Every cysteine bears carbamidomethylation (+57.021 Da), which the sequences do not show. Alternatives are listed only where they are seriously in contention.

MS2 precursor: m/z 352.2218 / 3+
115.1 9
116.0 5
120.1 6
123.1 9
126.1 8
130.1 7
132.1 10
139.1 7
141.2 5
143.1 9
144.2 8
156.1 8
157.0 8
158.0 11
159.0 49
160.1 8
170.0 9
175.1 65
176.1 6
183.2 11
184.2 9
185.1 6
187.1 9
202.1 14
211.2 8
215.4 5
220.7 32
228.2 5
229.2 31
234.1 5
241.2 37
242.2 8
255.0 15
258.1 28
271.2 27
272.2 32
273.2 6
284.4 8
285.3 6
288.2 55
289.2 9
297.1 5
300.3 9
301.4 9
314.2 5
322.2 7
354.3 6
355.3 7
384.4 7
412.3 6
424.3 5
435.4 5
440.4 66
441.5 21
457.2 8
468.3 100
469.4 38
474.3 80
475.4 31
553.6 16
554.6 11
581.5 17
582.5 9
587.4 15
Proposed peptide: TRPLLWLR
Estimated probability: 98%
Also possible: none close
Calculated mass: 1053.6447 Da
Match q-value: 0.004
Stretches of unproven order: T1-R2
Marked peaks: Imm-W 159.0, y1 175.1, b2-NH3 241.2, b2 258.1, y2-NH3 271.2, y2 288.2, b3 355.3, b6++ 384.4, b4 468.3, b4 13C 469.4, y3 474.3, y3 13C 475.4, b5 581.5, y4 587.4

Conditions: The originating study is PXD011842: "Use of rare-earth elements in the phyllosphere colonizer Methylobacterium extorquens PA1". The analysed material came from Methylorubrum extorquens PA1. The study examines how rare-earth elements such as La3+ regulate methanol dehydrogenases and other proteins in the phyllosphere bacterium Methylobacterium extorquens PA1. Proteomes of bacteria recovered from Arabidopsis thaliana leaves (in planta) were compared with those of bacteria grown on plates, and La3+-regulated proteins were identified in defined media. The sample: strain: PA1; material: bacterial cells. Enzymatic digestion was performed using trypsin. Note that the data were acquired on Orbitrap Fusion with HCD fragmentation. The fragment scans are low resolution (about ±0.5 m/z).